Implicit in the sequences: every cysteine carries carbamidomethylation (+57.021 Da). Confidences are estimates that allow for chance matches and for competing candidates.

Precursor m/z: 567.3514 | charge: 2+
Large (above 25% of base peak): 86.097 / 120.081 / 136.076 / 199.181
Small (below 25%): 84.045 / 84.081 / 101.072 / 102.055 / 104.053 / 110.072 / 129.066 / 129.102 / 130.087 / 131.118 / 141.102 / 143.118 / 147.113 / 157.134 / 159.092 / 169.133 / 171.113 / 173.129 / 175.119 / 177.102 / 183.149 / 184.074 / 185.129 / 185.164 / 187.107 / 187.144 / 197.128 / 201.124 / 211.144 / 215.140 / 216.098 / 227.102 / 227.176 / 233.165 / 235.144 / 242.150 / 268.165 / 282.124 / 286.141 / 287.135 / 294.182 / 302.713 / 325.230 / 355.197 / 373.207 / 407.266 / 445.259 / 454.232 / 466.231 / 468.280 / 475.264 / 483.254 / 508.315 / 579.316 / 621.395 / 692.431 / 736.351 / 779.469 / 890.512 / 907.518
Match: LLQSAITLFK, 0.99
Mods: none
Formula: C54H92N12O14
Calculated monoisotopic mass: 1132.6856 Da
Mass error: +2.3 ppm
Share of listed intensity explained: 68%
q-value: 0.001
Species: Caenorhabditis elegans
Stretches of unproven order: none
Peak assignments: y1 (147.113), y2 (294.182), y3 (407.266), y4 (508.315), y5 (621.395), y6 (692.431), y7 (779.469), y8 (907.518), b2 (227.176), y1-H2O (129.102), y1-NH3 (130.087), y8-NH3 (890.512), y8-H2O 2+ (445.259), a2 (199.181), int AI-CO (157.134), int AI (185.129), int IT-CO (187.144), int IT-H2O (197.128), int IT (215.140), int QS (216.098), int LQ (242.150), int QSA (287.135), int SAIT (373.207), immonium Q-NH3 (84.045), immonium K-NH3 (84.081), immonium L/I (86.097), immonium Q (101.072), immonium F (120.081)

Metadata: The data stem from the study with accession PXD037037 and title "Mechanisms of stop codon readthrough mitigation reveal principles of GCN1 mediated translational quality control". The study's record names Caenorhabditis elegans and Homo sapiens. The peptides come from proteins digested with trypsin. Spectra were recorded on Q Exactive HF using HCD fragmentation.